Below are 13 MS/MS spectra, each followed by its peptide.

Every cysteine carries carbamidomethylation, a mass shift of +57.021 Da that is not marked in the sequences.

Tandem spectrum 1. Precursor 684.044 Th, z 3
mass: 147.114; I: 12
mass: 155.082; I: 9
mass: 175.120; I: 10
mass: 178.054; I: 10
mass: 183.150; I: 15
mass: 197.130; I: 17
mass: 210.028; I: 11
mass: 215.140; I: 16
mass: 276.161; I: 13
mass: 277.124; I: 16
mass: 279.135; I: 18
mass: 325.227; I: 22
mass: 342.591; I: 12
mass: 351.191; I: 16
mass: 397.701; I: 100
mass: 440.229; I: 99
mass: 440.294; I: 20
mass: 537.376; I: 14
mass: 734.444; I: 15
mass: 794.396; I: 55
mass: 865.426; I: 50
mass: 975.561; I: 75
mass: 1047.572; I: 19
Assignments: 147.114 (y1), 734.444 (y6), 975.561 (y9), 351.191 (b3), 276.161 (b5++), 794.396 (b7), 397.701 (b7++), 865.426 (b8), 155.082 (internal PG), 197.130 (internal TI-H2O), 215.140 (internal TI)
Best match: RGHVTQDAPIPGSPLYTIK
Confidence in the match: good
Mods: none; Formula: C92H148N26O27; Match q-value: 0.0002; Neutral mass: 2049.110 Da

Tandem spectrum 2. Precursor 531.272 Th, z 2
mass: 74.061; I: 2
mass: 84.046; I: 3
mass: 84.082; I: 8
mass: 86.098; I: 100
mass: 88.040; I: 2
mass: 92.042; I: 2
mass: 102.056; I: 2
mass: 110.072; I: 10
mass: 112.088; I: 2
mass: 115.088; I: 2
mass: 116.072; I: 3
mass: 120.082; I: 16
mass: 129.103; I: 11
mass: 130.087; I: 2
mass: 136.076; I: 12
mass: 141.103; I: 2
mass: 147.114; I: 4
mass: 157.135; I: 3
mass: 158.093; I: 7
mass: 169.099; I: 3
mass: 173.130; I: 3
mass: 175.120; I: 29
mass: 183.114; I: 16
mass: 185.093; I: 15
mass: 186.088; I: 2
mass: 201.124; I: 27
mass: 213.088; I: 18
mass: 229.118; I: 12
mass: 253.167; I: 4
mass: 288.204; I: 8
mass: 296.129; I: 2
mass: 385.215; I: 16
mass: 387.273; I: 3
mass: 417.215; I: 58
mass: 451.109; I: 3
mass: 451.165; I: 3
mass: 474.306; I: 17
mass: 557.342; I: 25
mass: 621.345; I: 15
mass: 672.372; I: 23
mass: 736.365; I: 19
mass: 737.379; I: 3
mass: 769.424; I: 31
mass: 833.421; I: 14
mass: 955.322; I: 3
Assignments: 175.120 (y1), 288.204 (y2), 387.273 (y3), 474.306 (y4), 621.345 (y5), 736.365 (y6), 833.421 (y7), 417.215 (y7++), 229.118 (b2), 158.093 (y1-NH3), 557.342 (y5-CH4SO), 672.372 (y6-CH4SO), 769.424 (y7-CH4SO), 385.215 (y7-CH4SO++), 201.124 (a2), 185.093 (internal DP-CO), 213.088 (internal DP), 86.098 (L/I immonium), 88.040 (D immonium), 112.088 (R-NH3 immonium)
Best match: IDPDM[+15.9949]SVLR
Confidence in the match: firm
Mods: oxidation on M5; Formula: C44H76N12O16S; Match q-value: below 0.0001; Neutral mass: 1060.529 Da

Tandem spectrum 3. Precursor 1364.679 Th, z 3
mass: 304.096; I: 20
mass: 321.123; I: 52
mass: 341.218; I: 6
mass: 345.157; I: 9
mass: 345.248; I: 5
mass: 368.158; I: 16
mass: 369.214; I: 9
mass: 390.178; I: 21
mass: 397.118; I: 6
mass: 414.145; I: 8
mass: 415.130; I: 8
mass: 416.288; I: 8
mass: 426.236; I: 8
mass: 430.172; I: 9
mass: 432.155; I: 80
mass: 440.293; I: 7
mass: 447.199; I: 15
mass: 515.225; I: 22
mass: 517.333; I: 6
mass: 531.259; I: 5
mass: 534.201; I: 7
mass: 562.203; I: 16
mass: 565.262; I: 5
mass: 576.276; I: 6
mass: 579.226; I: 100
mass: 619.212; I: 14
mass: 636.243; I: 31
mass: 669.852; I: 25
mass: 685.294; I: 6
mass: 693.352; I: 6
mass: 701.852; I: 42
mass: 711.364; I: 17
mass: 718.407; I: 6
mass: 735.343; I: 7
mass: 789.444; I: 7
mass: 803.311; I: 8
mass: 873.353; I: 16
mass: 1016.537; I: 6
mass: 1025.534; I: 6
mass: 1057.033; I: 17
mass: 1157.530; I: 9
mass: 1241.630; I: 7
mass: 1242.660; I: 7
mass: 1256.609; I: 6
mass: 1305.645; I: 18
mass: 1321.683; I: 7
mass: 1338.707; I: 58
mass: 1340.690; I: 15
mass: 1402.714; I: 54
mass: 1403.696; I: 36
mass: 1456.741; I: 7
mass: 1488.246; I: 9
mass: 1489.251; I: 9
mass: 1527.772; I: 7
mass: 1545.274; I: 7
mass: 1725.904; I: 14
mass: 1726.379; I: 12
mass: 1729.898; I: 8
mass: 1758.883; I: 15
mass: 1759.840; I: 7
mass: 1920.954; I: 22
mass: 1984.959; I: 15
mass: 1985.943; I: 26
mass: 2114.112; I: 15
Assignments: 345.248 (y3), 416.288 (y4), 517.333 (y5), 718.407 (y7), 789.444 (y8), 1305.645 (y13), 1402.714 (y14), 701.852 (y14++), 1758.883 (y18), 1984.959 (y20), 1057.033 (y21++), 1488.246 (y29++), 304.096 (b2), 432.155 (b3), 579.226 (b4), 636.243 (b5), 1016.537 (y11-CH4SO), 1338.707 (y14-CH4SO), 669.852 (y14-CH4SO++), 1920.954 (y20-CH4SO), 368.158 (b3-CH4SO), 414.145 (b3-H2O), 415.130 (b3-NH3), 515.225 (b4-CH4SO), 562.203 (b4-NH3), 619.212 (b5-NH3), 803.311 (b7-NH3), 873.353 (b8-H2O), 341.218 (internal LIN), 369.214 (internal PSAL), 390.178 (internal NQF), 447.199 (internal NQFG)
Best match: [+42.0106]-M[+15.9949]NQFGPSALINLSNFSSIKPEPASTPPQGSM[+15.9949]ANSTAVVK
Confidence in the match: good
Mods: acetylation on the N-terminus, oxidation on M1 and oxidation on M31; Formula: C177H283N47O60S2; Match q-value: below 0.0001; Neutral mass: 4091.015 Da

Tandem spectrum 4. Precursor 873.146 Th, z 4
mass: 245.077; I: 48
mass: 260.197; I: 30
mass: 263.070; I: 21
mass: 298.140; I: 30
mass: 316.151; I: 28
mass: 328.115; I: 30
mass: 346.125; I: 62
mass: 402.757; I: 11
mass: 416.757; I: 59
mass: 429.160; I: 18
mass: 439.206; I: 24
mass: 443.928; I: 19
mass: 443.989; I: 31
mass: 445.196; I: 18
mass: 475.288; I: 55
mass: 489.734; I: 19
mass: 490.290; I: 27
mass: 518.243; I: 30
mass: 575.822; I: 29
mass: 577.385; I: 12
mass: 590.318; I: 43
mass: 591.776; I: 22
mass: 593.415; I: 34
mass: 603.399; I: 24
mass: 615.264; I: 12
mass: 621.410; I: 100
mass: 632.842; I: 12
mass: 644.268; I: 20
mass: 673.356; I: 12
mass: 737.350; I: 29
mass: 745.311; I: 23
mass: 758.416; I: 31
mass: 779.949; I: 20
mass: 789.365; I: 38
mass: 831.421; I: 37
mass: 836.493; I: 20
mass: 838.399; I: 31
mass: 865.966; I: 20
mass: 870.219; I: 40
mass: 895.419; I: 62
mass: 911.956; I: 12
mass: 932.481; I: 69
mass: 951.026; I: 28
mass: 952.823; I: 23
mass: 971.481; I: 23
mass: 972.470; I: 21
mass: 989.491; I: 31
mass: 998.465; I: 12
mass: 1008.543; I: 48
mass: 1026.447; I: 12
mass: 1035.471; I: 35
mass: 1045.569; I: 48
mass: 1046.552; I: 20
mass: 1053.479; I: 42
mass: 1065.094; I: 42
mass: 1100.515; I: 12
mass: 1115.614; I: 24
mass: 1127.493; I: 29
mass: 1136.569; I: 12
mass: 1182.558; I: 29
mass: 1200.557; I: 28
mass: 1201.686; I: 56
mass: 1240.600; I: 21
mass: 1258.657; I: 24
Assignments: 260.197 (y2), 475.288 (y4), 590.318 (y5), 737.350 (y6), 838.399 (y7), 895.419 (y8), 1053.479 (y10), 1200.557 (y11), 316.151 (b3), 445.196 (b4), 673.356 (y6-CH4SO), 831.421 (y8-CH4SO), 439.206 (y8-H2O++), 489.734 (y9-H2O++), 989.491 (y10-CH4SO), 1035.471 (y10-H2O), 518.243 (y10-H2O++), 591.776 (y11-H2O++), 298.140 (b3-H2O), 615.264 (b6-H2O), 328.115 (internal TDE-H2O), 346.125 (internal TDE)
Best match: VTDETSGCSLTCAQFHPDGLIFGTGTM[+15.9949]DSQIK
Confidence in the match: good
Mods: oxidation on M27; Formula: C146H229N39O54S3; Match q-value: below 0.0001; Neutral mass: 3488.555 Da

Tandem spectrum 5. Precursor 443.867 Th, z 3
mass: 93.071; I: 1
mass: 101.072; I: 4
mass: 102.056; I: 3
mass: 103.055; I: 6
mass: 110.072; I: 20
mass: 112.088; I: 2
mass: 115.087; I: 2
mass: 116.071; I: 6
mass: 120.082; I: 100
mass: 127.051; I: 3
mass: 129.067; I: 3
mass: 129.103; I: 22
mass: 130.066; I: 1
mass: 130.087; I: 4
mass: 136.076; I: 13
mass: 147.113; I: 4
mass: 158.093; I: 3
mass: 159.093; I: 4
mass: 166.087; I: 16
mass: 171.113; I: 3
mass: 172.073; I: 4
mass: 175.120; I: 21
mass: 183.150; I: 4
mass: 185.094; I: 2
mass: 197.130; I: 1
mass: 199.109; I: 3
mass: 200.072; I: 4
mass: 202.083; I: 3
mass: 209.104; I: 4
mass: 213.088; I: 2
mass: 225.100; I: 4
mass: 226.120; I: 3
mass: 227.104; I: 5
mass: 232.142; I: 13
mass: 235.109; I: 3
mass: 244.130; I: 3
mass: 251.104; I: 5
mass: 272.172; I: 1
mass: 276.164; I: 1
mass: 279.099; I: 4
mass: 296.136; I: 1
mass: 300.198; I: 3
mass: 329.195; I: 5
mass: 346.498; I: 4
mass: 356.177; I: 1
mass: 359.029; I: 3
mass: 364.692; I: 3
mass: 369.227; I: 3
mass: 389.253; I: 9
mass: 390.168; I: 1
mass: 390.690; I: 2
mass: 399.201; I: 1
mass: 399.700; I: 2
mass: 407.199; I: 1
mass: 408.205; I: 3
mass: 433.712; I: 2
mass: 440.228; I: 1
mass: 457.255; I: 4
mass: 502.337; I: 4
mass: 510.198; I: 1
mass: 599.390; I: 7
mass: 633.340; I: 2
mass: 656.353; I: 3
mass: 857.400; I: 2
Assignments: 166.087 (y1), 244.130 (b2), 407.199 (b3), 364.692 (b6++), 408.205 (b7++), 226.120 (b2-H2O), 227.104 (b2-NH3), 390.168 (b3-NH3), 356.177 (b6-NH3++), 399.201 (b7-H2O++), 399.700 (b7-NH3++), 209.104 (internal AH), 225.100 (internal HS), 251.104 (internal DY-CO), 279.099 (internal DY), 296.136 (internal AHS), 110.072 (H immonium), 120.082 (F immonium), 136.076 (Y immonium)
Best match: KDYLAHSSM[+15.9949]DF
Confidence in the match: firm
Mods: oxidation on M9; Formula: C58H84N14O20S; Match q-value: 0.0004; Neutral mass: 1328.579 Da

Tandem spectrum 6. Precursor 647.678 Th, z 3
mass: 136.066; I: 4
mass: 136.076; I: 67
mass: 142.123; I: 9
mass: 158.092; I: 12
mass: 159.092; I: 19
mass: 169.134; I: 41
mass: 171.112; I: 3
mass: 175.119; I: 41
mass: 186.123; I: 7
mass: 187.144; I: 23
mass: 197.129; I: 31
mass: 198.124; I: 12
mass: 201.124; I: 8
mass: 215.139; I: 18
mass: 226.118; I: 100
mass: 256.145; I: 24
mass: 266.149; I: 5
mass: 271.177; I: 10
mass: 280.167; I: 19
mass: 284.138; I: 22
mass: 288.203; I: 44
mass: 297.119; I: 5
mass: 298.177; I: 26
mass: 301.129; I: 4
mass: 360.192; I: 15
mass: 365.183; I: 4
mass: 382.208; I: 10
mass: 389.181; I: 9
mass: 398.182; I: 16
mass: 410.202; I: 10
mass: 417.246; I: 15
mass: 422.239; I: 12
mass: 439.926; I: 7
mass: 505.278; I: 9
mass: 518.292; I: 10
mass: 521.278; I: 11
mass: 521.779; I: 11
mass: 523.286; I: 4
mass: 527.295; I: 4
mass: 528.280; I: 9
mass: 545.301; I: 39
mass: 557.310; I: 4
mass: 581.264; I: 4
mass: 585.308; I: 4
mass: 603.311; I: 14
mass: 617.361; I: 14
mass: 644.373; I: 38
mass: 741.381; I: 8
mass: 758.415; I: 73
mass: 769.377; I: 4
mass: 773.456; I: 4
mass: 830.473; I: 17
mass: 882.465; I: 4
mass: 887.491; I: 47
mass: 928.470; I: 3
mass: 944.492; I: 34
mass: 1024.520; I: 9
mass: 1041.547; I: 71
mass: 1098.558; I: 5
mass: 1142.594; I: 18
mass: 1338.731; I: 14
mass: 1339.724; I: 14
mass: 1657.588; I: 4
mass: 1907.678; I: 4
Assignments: 175.119 (y1), 288.203 (y2), 417.246 (y3), 545.301 (y4), 644.373 (y5), 758.415 (y6), 944.492 (y7), 1041.547 (y8), 521.278 (y8++), 1142.594 (y9), 215.139 (b2), 603.311 (b5), 158.092 (y1-NH3), 271.177 (y2-NH3), 527.295 (y4-H2O), 528.280 (y4-NH3), 1024.520 (y8-NH3), 197.129 (b2-H2O), 360.192 (b3-H2O), 585.308 (b5-H2O), 882.465 (b8-H2O), 187.144 (a2), 198.124 (internal PQ-CO), 201.124 (internal VT), 226.118 (internal PQ), 256.145 (internal PW-CO), 280.167 (internal PVT-H2O), 284.138 (internal PW), 298.177 (internal PVT), 301.129 (internal WN), 389.181 (internal YPQ), 398.182 (internal PWN), 422.239 (internal PQPV), 523.286 (internal PQPVT), 136.076 (Y immonium), 159.092 (W immonium), 521.779 (y8++ 13C)
Best match: LTYPQPVTPWNVQELR
Confidence in the match: firm
Mods: none; Formula: C90H137N23O25; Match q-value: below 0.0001; Neutral mass: 1940.012 Da

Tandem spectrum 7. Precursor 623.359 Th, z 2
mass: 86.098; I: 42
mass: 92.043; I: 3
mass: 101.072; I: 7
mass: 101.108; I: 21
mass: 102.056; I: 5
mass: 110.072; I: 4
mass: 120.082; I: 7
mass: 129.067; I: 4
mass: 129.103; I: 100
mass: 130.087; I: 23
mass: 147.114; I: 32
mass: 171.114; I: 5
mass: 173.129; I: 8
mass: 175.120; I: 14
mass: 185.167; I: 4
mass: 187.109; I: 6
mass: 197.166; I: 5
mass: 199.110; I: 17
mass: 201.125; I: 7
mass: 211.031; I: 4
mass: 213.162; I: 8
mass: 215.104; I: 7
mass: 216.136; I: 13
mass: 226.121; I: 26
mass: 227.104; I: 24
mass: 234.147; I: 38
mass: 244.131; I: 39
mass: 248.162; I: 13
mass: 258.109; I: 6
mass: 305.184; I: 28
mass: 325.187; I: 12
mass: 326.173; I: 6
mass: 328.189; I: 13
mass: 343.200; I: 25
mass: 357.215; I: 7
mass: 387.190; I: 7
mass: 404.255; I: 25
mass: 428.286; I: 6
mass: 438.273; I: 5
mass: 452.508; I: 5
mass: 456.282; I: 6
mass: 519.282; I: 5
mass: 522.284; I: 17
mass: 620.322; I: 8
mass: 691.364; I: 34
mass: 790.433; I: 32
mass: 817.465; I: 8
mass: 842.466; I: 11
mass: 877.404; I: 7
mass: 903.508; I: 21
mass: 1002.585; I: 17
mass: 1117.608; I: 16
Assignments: 147.114 (y1), 234.147 (y2), 305.184 (y3), 404.255 (y4), 519.282 (y5), 620.322 (y6), 691.364 (y7), 790.433 (y8), 903.508 (y9), 1002.585 (y10), 1117.608 (y11), 244.131 (b2), 343.200 (b3), 456.282 (b4), 842.466 (b8), 129.103 (y1-H2O), 130.087 (y1-NH3), 226.121 (b2-H2O), 227.104 (b2-NH3), 325.187 (b3-H2O), 326.173 (b3-NH3), 438.273 (b4-H2O), 101.108 (a1), 216.136 (a2), 428.286 (a4), 171.114 (internal VA), 185.167 (internal VL-CO), 187.109 (internal DV-CO), 213.162 (internal VL), 215.104 (internal DV), 328.189 (internal DVL), 387.190 (internal VATD), 86.098 (L/I immonium)
Best match: KDVLVATDVASK
Confidence in the match: firm
Mods: none; Formula: C54H96N14O19; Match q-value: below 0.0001; Neutral mass: 1244.703 Da

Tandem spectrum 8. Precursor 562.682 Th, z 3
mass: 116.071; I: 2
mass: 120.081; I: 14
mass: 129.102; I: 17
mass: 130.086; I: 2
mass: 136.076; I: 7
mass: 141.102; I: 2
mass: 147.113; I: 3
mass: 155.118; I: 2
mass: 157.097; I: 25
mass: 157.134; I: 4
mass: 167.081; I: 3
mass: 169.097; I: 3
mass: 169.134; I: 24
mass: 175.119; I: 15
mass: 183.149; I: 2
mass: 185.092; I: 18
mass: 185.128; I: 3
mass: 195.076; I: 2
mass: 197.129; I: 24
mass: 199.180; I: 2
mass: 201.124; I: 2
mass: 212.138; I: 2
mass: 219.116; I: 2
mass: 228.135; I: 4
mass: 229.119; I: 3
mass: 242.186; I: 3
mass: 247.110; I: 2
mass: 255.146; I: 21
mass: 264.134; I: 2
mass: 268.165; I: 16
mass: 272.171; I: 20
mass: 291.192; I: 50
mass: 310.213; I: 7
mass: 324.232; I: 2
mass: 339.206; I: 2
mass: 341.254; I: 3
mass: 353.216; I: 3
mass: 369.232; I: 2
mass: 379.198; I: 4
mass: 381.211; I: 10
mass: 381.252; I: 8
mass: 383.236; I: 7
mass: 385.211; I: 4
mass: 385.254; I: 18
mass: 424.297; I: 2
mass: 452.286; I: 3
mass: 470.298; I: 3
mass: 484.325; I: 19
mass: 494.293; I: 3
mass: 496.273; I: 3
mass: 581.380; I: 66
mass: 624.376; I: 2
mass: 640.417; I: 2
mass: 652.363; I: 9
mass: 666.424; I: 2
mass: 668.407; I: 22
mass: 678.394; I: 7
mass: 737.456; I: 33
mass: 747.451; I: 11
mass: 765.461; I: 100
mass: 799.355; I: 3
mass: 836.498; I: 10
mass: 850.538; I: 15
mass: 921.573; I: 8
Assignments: 175.119 (y1), 272.171 (y2), 385.254 (y3), 484.325 (y4), 581.380 (y5), 291.192 (y5++), 668.407 (y6), 765.461 (y7), 383.236 (y7++), 836.498 (y8), 242.186 (b2), 341.254 (b3), 470.298 (b4), 666.424 (b6), 737.456 (b7), 369.232 (b7++), 850.538 (b8), 921.573 (b9), 255.146 (y2-NH3), 747.451 (y7-H2O), 324.232 (b3-NH3), 452.286 (b4-H2O), 141.102 (internal AP-CO), 157.097 (internal PS-CO), 157.134 (internal AL-CO), 167.081 (internal PS-H2O), 169.097 (internal AP), 169.134 (internal PV-CO), 185.092 (internal PS), 185.128 (internal AL), 197.129 (internal PV), 201.124 (internal VE-CO), 229.119 (internal VE), 268.165 (internal PVA), 310.213 (internal PVI), 353.216 (internal ALAP), 381.211 (internal PSPV), 381.252 (internal PVAL), 494.293 (internal PSPVI)
Best match: IKVEPVALAPSPVIPR
Confidence in the match: firm
Mods: none; Formula: C79H136N20O20; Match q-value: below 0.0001; Neutral mass: 1685.024 Da

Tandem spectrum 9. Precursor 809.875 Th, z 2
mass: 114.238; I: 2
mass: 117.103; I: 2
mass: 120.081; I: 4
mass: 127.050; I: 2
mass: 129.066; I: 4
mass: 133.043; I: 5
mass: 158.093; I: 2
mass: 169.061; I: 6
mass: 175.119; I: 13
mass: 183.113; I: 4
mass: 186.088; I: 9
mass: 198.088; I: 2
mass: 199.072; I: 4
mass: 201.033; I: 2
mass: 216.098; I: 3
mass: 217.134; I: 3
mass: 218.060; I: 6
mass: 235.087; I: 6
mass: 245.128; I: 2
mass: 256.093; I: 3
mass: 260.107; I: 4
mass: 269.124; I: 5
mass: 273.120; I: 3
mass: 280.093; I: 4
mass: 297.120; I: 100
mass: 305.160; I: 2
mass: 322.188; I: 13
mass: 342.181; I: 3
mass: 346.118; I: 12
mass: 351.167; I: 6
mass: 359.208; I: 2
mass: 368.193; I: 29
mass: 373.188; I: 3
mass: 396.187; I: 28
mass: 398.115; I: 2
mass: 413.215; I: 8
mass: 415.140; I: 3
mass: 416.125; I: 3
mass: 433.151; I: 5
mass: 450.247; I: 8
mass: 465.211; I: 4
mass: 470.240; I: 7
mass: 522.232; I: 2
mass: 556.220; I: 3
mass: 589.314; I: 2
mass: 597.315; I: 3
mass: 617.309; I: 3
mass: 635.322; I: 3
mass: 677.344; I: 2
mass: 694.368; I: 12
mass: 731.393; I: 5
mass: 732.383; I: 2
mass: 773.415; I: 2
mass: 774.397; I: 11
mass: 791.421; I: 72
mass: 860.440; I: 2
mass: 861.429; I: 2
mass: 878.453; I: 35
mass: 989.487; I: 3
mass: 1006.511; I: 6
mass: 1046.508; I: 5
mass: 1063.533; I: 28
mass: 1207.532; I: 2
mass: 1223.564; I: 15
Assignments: 175.119 (y1), 322.188 (y2), 450.247 (y3), 597.315 (y4), 694.368 (y5), 791.421 (y6), 878.453 (y7), 1006.511 (y8), 1063.533 (y9), 1223.564 (y10), 169.061 (b2), 297.120 (b3), 396.187 (b4), 556.220 (b5), 158.093 (y1-NH3), 305.160 (y2-NH3), 677.344 (y5-NH3), 774.397 (y6-NH3), 860.440 (y7-H2O), 861.429 (y7-NH3), 989.487 (y8-NH3), 1046.508 (y9-NH3), 280.093 (b3-NH3), 269.124 (a3), 368.193 (a4), 186.088 (internal GQ), 198.088 (internal QS-H2O), 216.098 (internal QS), 217.134 (internal PF-CO), 218.060 (internal CG), 245.128 (internal PF), 260.107 (internal VC), 273.120 (internal GQS), 342.181 (internal PPF), 346.118 (internal CGQ), 373.188 (internal PFQ), 433.151 (internal CGQS), 470.240 (internal PPFQ), 617.309 (internal PPFQF), 120.081 (F immonium), 133.043 (C(cam) immonium)
Best match: [-17.0265]-QGQVCGQSPPFQFR
Confidence in the match: firm
Mods: cyclisation to pyroglutamate on the N-terminus; Formula: C71H103N21O21S; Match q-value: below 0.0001; Neutral mass: 1617.735 Da

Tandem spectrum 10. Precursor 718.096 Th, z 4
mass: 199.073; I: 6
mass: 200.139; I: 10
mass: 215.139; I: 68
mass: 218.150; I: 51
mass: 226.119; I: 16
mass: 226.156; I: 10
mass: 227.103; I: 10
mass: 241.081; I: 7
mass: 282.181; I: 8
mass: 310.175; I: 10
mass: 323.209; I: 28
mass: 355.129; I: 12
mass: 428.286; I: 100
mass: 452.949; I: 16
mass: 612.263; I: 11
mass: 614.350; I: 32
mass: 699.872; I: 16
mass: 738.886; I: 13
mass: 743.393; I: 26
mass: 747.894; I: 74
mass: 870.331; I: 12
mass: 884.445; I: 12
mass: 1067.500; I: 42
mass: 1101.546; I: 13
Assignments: 218.150 (y2), 428.286 (y4), 614.350 (y6), 743.393 (y7), 1101.546 (y10), 747.894 (y14++), 884.445 (y17++), 215.139 (b2), 200.139 (y2-H2O), 738.886 (y14-H2O++), 226.156 (internal PK), 227.103 (internal EP), 282.181 (internal PIA), 323.209 (internal PPK)
Best match: TLEENKEEEGSEPPKAETQEGEPIAK
Confidence in the match: good
Mods: none; Formula: C120H193N31O50; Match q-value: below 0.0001; Neutral mass: 2868.355 Da

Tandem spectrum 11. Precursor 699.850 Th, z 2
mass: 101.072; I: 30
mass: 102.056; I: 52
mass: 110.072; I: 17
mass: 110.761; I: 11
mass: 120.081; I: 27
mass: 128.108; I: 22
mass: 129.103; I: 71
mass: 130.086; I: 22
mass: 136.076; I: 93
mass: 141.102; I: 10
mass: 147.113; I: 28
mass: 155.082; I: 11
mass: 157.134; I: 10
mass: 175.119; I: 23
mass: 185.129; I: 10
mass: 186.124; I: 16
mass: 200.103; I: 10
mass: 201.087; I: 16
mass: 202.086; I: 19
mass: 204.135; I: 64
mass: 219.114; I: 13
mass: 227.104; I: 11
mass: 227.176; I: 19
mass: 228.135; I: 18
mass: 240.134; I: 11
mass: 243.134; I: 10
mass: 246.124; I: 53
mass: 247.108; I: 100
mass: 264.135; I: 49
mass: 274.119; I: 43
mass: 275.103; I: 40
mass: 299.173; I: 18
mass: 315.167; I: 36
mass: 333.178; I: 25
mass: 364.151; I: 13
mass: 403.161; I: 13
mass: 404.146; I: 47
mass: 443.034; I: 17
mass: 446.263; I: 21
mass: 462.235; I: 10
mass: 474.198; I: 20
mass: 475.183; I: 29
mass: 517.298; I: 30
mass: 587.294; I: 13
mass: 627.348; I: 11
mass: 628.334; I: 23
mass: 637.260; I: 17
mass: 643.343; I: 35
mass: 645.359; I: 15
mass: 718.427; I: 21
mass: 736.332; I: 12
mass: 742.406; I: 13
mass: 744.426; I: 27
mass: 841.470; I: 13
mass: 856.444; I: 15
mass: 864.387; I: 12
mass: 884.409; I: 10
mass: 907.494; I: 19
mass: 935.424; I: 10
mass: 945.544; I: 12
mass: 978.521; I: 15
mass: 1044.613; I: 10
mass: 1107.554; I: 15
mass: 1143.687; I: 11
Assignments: 147.113 (y1), 204.135 (y2), 333.178 (y3), 446.263 (y4), 517.298 (y5), 645.359 (y6), 744.426 (y7), 907.494 (y8), 978.521 (y9), 129.103 (y1-H2O), 130.086 (y1-NH3), 186.124 (y2-H2O), 315.167 (y3-H2O), 627.348 (y6-H2O), 628.334 (y6-NH3), 274.119 (b2-H2O), 275.103 (b2-NH3), 403.161 (b3-H2O), 404.146 (b3-NH3), 474.198 (b4-H2O), 475.183 (b4-NH3), 637.260 (b5-H2O), 736.332 (b6-H2O), 864.387 (b7-H2O), 935.424 (b8-H2O), 101.072 (a1), 264.135 (a2), 157.134 (internal AL-CO), 185.129 (internal AL), 200.103 (internal QA), 201.087 (internal EA), 228.135 (internal VQ), 243.134 (internal LE), 299.173 (internal VQA), 364.151 (internal YEA), 462.235 (internal AYVQ), 102.056 (E immonium), 136.076 (Y immonium)
Best match: QYEAYVQALEGK
Confidence in the match: firm
Mods: none; Formula: C63H95N15O21; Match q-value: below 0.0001; Neutral mass: 1397.685 Da

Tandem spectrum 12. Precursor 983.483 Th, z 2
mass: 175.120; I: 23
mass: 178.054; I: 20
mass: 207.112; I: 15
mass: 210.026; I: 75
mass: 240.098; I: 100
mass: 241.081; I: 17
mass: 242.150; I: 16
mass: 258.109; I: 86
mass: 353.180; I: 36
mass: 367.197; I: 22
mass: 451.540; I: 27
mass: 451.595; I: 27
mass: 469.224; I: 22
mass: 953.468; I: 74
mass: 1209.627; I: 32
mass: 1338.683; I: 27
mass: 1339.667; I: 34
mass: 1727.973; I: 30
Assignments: 175.120 (y1), 469.224 (y3), 953.468 (y7), 1209.627 (y9), 1338.683 (y10), 258.109 (b2), 240.098 (b2-H2O), 241.081 (b2-NH3), 353.180 (b3-H2O), 242.150 (internal QL)
Best match: EQLQEEKQELLEYMR
Confidence in the match: good
Mods: none; Formula: C84H136N22O30S; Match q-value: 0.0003; Neutral mass: 1964.951 Da

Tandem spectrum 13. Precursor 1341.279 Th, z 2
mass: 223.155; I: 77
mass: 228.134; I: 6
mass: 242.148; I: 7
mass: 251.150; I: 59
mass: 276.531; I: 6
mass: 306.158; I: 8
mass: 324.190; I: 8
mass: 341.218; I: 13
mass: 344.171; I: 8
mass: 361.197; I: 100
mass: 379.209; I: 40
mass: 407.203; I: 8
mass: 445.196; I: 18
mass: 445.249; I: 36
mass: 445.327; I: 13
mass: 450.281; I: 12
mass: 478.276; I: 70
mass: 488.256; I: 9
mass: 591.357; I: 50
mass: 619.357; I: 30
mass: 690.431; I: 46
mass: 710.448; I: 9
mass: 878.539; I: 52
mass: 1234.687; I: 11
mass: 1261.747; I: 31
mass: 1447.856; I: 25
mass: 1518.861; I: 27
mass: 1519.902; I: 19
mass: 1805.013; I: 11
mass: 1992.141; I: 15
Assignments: 710.448 (y6), 878.539 (y8), 1261.747 (y12), 1447.856 (y13), 1518.861 (y14), 1992.141 (y19), 251.150 (b2), 379.209 (b3), 478.276 (b4), 591.357 (b5), 690.431 (b6), 361.197 (b3-H2O), 223.155 (a2), 450.281 (a4), 228.134 (internal QV), 242.148 (internal IQ), 306.158 (internal PAH), 341.218 (internal IQV), 407.203 (internal PAHT), 619.357 (internal PAHTVI)
Best match: HIQVLVSTATLAWGVNLPAHTVIIK
Confidence in the match: good
Mods: none; Formula: C125H205N33O32; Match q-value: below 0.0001; Neutral mass: 2680.543 Da

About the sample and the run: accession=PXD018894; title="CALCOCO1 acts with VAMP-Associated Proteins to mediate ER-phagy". The sample was prepared from Homo sapiens. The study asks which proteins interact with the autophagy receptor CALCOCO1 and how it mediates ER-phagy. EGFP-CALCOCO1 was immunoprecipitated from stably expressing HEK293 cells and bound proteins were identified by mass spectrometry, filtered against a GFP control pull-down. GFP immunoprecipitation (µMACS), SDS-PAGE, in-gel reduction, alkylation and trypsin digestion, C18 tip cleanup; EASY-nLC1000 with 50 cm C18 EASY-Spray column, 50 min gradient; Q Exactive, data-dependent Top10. The sample: strain: Flp-In T-REx HEK293; material: cell lysate; genotype: stable expression of EGFP-CALCOCO1; treatment: bait: EGFP-CALCOCO1; extract: GFP immunoprecipitate. Peptides were produced with trypsin as the protease. How were the spectra acquired? On Q Exactive, using HCD.